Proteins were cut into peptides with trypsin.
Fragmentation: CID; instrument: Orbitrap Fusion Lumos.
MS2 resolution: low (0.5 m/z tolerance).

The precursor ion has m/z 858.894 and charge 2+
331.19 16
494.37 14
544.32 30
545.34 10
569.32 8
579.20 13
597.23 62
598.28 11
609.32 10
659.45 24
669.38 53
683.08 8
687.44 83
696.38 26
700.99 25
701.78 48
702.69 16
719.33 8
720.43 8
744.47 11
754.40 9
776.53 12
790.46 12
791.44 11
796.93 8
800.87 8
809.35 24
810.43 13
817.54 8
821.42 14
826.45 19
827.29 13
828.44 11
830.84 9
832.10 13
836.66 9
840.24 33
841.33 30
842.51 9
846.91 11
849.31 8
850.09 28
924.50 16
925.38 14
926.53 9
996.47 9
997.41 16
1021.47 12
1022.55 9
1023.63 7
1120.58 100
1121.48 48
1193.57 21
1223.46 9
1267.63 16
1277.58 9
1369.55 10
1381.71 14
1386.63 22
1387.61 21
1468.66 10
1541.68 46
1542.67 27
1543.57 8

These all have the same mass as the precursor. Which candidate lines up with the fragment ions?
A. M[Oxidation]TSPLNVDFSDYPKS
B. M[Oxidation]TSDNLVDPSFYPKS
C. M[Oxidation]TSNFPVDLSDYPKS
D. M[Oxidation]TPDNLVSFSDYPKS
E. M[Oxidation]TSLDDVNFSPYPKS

Option C: M[Oxidation]TSNFPVDLSDYPKS. Matched fragment ions of the b and y series: 9 for A, 6 for B, 15 for C, 8 for D and 6 for E.

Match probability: 0.99
Interpreted peaks:
331.19  y3+
494.37  y4+
569.32  a5+
579.20  b5-H2O+
597.23  b5+
598.28  b5+ isotope
609.32  y5+
696.38  y6+
809.35  y7+
810.43  y7+ isotope
850.09  precursor-H2O++
924.50  y8+
1021.47  b9+
1022.55  b9+ isotope
1120.58  y10+
1121.48  y10+ isotope
1223.46  b11+
1267.63  y11+
1369.55  b12-NH3+
1381.71  y12+
1386.63  b12+
1387.61  b12+ isotope
1468.66  y13+